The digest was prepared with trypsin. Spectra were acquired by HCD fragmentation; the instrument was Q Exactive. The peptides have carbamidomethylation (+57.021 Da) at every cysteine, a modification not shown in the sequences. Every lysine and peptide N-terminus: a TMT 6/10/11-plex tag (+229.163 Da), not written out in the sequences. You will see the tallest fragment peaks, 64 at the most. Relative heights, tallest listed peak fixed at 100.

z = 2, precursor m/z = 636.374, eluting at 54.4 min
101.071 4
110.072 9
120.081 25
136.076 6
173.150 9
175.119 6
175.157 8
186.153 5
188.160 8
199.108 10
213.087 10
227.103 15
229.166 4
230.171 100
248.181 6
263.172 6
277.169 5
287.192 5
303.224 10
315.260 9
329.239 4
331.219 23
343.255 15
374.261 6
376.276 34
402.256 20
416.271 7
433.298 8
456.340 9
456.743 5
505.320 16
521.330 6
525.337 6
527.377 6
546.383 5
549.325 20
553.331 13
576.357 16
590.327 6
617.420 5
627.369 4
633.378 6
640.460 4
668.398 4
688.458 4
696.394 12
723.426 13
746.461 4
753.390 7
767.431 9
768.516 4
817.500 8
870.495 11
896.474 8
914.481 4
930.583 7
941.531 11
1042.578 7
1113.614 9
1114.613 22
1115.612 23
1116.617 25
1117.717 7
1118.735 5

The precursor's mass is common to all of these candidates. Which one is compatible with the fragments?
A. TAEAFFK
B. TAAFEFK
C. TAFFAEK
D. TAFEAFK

C
A count of matched b and y ions gives 6 for A, 6 for B, 12 for C and 8 for D.

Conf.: almost certain
Explained peaks: imm F = 120.081; tag ion = 230.171; a1 = 303.224; b1 = 331.219; a2 = 374.261; y1 = 376.276; b2 = 402.256; y2 = 505.320; a3 = 521.330; b3 = 549.325; y3 = 576.357; precursor-H2O(2+) = 627.369; a4 = 668.398; b4 = 696.394; y4 = 723.426; b5 = 767.431; y5 = 870.495; b6 = 896.474; y6 = 941.531
Probable co-eluting peptide: IIALQEK (2+), giving b2 = 456.340; b3 = 527.377; y3 = 633.378; b4 = 640.460; y4 = 746.461; b5 = 768.516; y5 = 817.500; y6 = 930.583